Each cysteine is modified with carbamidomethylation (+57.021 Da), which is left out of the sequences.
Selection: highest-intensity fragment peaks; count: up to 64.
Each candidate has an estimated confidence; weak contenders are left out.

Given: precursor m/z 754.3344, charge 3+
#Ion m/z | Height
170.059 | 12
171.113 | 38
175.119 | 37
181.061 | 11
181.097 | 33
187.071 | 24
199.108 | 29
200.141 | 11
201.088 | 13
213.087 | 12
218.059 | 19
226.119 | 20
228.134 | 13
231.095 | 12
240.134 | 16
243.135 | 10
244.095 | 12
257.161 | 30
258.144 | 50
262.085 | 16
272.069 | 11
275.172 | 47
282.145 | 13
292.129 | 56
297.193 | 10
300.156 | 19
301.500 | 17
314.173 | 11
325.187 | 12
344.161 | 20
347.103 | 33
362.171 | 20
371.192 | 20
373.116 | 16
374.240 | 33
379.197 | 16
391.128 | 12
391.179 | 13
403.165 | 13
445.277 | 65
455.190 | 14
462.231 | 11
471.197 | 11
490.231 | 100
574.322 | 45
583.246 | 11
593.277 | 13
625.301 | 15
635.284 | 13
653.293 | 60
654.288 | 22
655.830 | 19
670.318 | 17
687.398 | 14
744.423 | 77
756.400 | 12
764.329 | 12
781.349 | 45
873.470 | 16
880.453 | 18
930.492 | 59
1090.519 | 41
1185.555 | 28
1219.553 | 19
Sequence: PTYQYQCTECGEGLEAVQK
Confidence: almost certain
Chemical formula: C95H145N25O35S2; Monoisotopic mass: 2259.9776 Da; Precursor mass error: +1.7 ppm; Matched intensity: 76%; Backbone bonds with an ion: 15 of 18; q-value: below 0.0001
Fragment annotation: 275.172 is y2, 374.240 is y3, 445.277 is y4, 574.322 is y5, 687.398 is y6, 744.423 is y7, 873.470 is y8, 930.492 is y9, 1090.519 is y10, 1219.553 is y11, 199.108 is b2, 362.171 is b3, 490.231 is b4, 653.293 is b5, 781.349 is b6, 257.161 is y2-H2O, 258.144 is y2-NH3, 181.097 is b2-H2O, 344.161 is b3-H2O, 635.284 is b5-H2O, 764.329 is b6-NH3, 171.113 is a2, 625.301 is a5, 187.071 is int GE, 200.141 is int VQ-CO, 201.088 is int EA, 218.059 is int CG, 228.134 is int VQ, 243.135 is int LE, 244.095 is int GEG, 262.085 is int CT, 282.145 is int EGL-H2O, 292.129 is int YQ, 300.156 is int EGL, 314.173 is int LEA, 347.103 is int ECG, 371.192 is int GLEA, 373.116 is int CTE-H2O, 391.128 is int CTE, 455.190 is int YQY

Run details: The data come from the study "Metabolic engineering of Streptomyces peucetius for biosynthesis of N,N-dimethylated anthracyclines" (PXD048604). The material is from Streptomyces peucetius subsp. caesius. Digestion protease: trypsin. Run on Q Exactive HF, fragmented with HCD.